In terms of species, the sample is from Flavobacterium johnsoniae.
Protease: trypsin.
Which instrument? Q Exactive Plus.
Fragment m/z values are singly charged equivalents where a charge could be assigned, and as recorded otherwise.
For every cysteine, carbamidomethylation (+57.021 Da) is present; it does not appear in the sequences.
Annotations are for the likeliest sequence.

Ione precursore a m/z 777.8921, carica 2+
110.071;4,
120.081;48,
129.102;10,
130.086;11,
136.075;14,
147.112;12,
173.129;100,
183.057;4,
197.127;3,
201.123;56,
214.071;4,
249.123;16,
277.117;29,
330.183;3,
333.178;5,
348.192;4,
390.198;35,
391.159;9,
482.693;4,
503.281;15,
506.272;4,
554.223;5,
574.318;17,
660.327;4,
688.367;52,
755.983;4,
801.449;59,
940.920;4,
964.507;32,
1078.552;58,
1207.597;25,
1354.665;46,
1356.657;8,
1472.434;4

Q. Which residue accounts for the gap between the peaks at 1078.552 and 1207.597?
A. Gap of 129.045 observed, consistent with residue mass 129.043 for glutamate (E).

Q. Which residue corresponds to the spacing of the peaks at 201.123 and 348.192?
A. Here the gap is 147.069, a match for phenylalanine (F) with its residue mass of 147.068.

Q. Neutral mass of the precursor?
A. Mass (neutral) 1553.770 Da, computed as (m/z − 1.00728) × 2.

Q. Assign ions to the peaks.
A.
- y1, 147.112
- y3, 333.178
- y4, 390.198
- y5, 503.281
- y6, 574.318
- y7, 688.367
- y8, 801.449
- y9, 964.507
- y10, 1078.552
- y11, 1207.597
- y12, 1354.665
- b2, 201.123
- b3, 348.192
- y1-H2O, 129.102
- y1-NH3, 130.086
- b3-H2O, 330.183
- a2, 173.129
- int FE-CO, 249.123
- int FE, 277.117
- int FEN, 391.159
- int FENY, 554.223
- imm(F), 120.081
- imm(Y), 136.075

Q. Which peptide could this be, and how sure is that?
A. TVFENYINAIGGEK
P(correct): 99%

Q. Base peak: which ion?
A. m/z 173.129 is assigned as a2, that is, the first 2 residues (TV), charge 1+, minus CO.